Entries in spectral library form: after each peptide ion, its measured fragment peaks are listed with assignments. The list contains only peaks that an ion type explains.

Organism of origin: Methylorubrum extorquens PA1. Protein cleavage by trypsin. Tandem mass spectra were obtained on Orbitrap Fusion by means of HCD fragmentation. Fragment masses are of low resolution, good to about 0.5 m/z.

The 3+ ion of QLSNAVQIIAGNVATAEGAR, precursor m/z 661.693
[242.2, 18%] "b2"
[303.1, 32%] "y3"
[497.3, 17%] "b5-17"
[503.2, 31%] "y5"
[604.4, 22%] "y6"
[605.6, 23%] "b12^2"
[655.0, 27%] "b13^2"
[656.2, 59%] "precursor-18^3"
[675.5, 100%] "y7"
[676.5, 32%] "y7+i"
[741.5, 44%] "b7"
[771.3, 14%] "y16^2"
[774.5, 21%] "y8"
[836.5, 23%] "b8-18"
[854.7, 18%] "b8"
[945.7, 31%] "y10"
[946.5, 14%] "y10+i"
[1016.7, 27%] "y11"
[1017.6, 15%] "y11+i"
Estimated confidence: 0.99

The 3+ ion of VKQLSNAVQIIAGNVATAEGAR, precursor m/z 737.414
[228.1, 16%] "b2 or y2-18"
[303.3, 22%] "y3"
[469.3, 18%] "b4"
[485.0, 64%] "b9^2"
[503.4, 18%] "y5"
[604.4, 24%] "y6"
[675.4, 100%] "y7"
[676.5, 30%] "y7+i"
[768.7, 36%] "b15^2"
[945.7, 48%] "y10"
[946.6, 19%] "y10+i"
[968.6, 23%] "b9"
[969.7, 18%] "b9+i"
[1016.6, 28%] "y11"
[1017.6, 19%] "y11+i"
Estimated confidence: 0.99